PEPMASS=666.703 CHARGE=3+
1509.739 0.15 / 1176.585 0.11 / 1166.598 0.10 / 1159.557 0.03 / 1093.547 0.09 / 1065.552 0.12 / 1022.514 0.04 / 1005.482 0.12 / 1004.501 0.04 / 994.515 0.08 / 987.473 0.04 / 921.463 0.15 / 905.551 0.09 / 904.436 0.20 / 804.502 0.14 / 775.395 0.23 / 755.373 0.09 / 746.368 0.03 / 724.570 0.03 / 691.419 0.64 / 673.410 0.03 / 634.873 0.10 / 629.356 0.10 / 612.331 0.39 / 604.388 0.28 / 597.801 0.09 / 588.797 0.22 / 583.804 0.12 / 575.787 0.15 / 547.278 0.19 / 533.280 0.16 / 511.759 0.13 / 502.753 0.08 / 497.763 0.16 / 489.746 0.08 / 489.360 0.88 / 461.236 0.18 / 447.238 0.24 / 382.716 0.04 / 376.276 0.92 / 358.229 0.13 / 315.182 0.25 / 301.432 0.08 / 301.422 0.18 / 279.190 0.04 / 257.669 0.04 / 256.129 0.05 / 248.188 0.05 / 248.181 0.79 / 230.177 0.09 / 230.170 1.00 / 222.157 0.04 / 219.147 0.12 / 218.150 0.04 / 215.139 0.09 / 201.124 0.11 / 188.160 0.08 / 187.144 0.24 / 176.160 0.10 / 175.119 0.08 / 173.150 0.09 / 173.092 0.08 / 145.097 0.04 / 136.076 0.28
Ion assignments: 230.170: whole tag; 376.276: y1; 489.360: y2; 691.419: y4; 612.331: b3-NH3; 604.388: y3; 136.076: imm Y; 315.182: b3++; 187.144: int(TL-CO); 775.395: b4-NH3; 588.797: b8-H2O++; 904.436: b5-NH3; 547.278: b7++; 461.236: b5++; 921.463: b5; 1509.739: b11; 804.502: y5; 358.229: b1; 511.759: b6++; 1065.552: a7; 1005.482: b6-NH3; 201.124: int(LS); 1176.585: b8-H2O; 629.356: b3; 905.551: y6; 755.373: b11++; 1093.547: b7; 597.801: b8++; 215.139: int(TL); 502.753: b6-H2O++; 173.092: int(TA); 994.515: a6; 145.097: int(TA-CO); 1004.501: b6-H2O; 257.669: b2++; 1022.514: b6; 673.410: y4-H2O; 746.368: b11-H2O++
Top candidate: (tmt)-QRDYETATLSDIK(tmt) - 0.99
Molecular formula: C81[13C]8H146N20[15N]2O29
Explained intensity: 72%
Bond coverage: 11 of 12
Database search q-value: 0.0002
Source protein: Alpha-actinin-4 (Actn4, P57780)
Position in protein: 439-451
Precursor neutral mass: 1997.087 Da

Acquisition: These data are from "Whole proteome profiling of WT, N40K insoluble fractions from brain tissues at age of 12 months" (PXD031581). The sample was taken from Mus musculus. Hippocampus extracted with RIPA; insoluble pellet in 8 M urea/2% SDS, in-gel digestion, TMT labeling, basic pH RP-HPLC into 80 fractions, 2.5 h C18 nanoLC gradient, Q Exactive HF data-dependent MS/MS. Conditions of this sample: run type: fraction series; material: hippocampus; time: 12 months of age; extract: RIPA-insoluble fraction (8 M urea, 2% SDS); tmt mix: wild type and N40K transgenic; fraction: 36. Peptides were produced with trypsin as the protease. Acquired on Q Exactive HF with HCD.